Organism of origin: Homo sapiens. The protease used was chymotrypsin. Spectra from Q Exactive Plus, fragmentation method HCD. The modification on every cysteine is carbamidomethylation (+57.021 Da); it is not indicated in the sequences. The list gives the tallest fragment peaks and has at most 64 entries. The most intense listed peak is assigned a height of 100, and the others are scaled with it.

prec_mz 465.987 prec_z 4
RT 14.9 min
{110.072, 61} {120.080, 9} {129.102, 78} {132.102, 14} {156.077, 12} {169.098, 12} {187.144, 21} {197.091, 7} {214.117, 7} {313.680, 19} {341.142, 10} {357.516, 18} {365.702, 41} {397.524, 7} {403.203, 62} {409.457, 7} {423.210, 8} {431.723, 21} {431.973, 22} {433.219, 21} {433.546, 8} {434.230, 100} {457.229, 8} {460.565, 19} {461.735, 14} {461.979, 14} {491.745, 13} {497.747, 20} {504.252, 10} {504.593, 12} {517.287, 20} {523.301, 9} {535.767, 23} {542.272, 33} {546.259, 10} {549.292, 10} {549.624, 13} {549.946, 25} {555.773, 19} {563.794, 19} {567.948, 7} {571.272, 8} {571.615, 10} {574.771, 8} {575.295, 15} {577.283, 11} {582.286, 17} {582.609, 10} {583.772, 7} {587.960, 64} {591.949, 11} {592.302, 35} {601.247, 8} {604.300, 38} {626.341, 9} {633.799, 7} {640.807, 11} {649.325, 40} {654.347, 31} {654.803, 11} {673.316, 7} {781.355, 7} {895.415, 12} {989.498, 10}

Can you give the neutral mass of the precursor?
1859.919 Da, i.e. (m/z − 1.00728) × 4.

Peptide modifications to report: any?
None to report.

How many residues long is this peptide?
15 residues.

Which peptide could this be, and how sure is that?
VNFRHPQDAREARQH, 99%

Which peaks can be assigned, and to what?
110.072 -> imm(H), 120.080 -> imm(F), 156.077 -> y1, 197.091 -> b2-NH3, 214.117 -> b2, 403.203 -> y10^3, 423.210 -> y3-NH3, 431.723 -> b7-NH3^2, 434.230 -> y7^2, 461.735 -> p-NH3^4, 491.745 -> y8^2, 497.747 -> b8^2, 517.287 -> b4, 549.946 -> y13^3, 555.773 -> y9^2, 587.960 -> y14^3, 604.300 -> y10^2, 654.347 -> b5

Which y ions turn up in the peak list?
y1, y7, y8, y9, y10, y13 and y14.